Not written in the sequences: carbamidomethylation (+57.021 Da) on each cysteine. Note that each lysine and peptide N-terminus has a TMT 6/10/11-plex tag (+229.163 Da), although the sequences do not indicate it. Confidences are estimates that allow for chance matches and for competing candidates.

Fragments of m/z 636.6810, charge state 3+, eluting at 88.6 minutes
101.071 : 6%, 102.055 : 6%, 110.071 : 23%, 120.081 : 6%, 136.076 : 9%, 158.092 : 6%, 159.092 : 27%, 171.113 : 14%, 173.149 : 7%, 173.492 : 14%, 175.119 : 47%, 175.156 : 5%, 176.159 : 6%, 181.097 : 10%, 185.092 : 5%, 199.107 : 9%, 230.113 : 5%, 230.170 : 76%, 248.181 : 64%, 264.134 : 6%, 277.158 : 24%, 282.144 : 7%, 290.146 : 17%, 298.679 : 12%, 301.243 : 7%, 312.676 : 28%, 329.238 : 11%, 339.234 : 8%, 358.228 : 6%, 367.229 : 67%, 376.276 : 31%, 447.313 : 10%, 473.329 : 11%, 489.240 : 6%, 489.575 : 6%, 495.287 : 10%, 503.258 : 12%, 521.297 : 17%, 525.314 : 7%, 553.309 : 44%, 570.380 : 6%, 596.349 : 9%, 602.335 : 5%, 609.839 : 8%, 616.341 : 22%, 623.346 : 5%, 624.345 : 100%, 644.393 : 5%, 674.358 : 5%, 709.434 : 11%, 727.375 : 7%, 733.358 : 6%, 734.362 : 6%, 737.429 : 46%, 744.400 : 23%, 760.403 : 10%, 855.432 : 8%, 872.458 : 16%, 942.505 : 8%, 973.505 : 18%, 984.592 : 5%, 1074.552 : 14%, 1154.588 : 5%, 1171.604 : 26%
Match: HWAIPTTQQLNVDR
Estimated confidence: confident, 99%
Modified residues: only the fixed ones
Elemental formula: C82[13C]4H135N24[15N]O24
Theoretical neutral mass: 1907.0216 Da
Precursor mass error: -0.2 ppm
Bond coverage: 12 of 13
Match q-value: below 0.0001
Observed mass: 1907.021 Da
Assigned peaks:
175.119,y1
290.146,y2
503.258,y4
616.341,y5
744.400,y6
872.458,y7
973.505,y8
1074.552,y9
1171.604,y10
367.229,b1
553.309,b2
277.158,b2++
624.345,b3
312.676,b3++
737.429,b4
158.092,y1-NH3
727.375,y6-NH3
855.432,y7-NH3
1154.588,y10-NH3
339.234,a1
525.314,a2
596.349,a3
709.434,a4
171.113,internal-PT-CO
181.097,internal-PT-H2O
199.107,internal-PT
230.113,internal-TQ
101.071,Q immonium
110.071,H immonium
159.092,W immonium
230.170,whole tag

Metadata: Sample species: Sus scrofa domesticus. Experimental condition: strain: Large White; material: myocardial tissue. The enzyme used for digestion was trypsin. Spectra were recorded on Orbitrap Fusion using HCD fragmentation.